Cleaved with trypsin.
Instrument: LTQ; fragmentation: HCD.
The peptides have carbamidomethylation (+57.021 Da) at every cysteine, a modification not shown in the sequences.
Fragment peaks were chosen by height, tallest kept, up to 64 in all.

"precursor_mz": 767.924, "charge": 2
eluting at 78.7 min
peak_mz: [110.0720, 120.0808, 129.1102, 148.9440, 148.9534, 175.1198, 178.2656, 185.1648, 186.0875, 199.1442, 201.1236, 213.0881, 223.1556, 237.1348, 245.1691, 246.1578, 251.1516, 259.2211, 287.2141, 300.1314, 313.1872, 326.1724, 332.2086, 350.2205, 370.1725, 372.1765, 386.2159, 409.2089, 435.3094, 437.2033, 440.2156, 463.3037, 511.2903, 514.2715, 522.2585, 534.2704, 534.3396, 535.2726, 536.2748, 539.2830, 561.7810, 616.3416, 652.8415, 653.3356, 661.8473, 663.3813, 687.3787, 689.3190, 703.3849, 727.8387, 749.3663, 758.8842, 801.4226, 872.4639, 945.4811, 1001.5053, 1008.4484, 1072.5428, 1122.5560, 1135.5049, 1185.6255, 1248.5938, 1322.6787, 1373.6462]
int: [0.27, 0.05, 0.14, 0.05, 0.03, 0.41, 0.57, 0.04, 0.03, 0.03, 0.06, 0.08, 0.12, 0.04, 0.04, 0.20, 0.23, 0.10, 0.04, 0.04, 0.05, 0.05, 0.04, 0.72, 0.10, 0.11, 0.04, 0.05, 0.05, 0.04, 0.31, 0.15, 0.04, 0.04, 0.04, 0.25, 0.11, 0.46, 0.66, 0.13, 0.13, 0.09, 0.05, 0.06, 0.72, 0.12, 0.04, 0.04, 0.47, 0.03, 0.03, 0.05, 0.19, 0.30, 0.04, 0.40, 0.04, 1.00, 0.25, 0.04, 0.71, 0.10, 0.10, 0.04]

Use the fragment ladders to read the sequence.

The precursor appears at m/z 767.924 with charge 2+; its neutral mass is 1533.833 Da.

y ions read from the C-terminal end; the starting point is water plus a proton (19.018):
y1 175.1198: +156.1020 = R
y2 246.1578: +71.0380 = A
y? 616.3416: +370.1838 = an unassigned stretch
y? 687.3787: +71.0371 = A
y? 801.4226: +114.0439 = N
y? 872.4639: +71.0413 = A
y? 1001.5053: +129.0414 = E
y? 1072.5428: +71.0375 = A
y? 1185.6255: +113.0827 = L/I
y? 1322.6787: +137.0532 = H
From the last y ion up to MH+: 212.16 = a gap consistent with L/I + V

b series from the N-terminal end, starting value H+ (1.007):
b? 350.2205: +349.2132 = an unassigned stretch
b? 463.3037: +113.0832 = L/I
b? 534.3396: +71.0359 = A
b? 663.3813: +129.0417 = E

Putting the steps together: {212.16}HLAEANA{370.1838}AR. This is not a full sequence. Any L could be I.

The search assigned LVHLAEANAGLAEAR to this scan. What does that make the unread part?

LV weighs 212.152, for the gap of 212.16.
GLAE weighs 370.185, for the gap of 370.1838.
Peptide mass: 1533.826 Da (calculated).

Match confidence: 99%
Fragment matches: y1 (175.1198), y2 (246.1578), y6 (616.3416), y7 (687.3787), y8 (801.4226), y9 (872.4639), y10 (1001.5053), y11 (1072.5428), y12 (1185.6255), y13 (1322.6787), y13^2 (661.8473), b3 (350.2205), b4 (463.3037), b5 (534.3396), b6 (663.3813), y13-H2O^2 (652.8415), y13-NH3^2 (653.3356), b3-H2O (332.2086), a2 (185.1648), a4 (435.3094), internal AN (186.0875), internal HL-CO (223.1556), internal VH (237.1348), internal HL (251.1516), internal AGLA (313.1872), imm(H) (110.0720)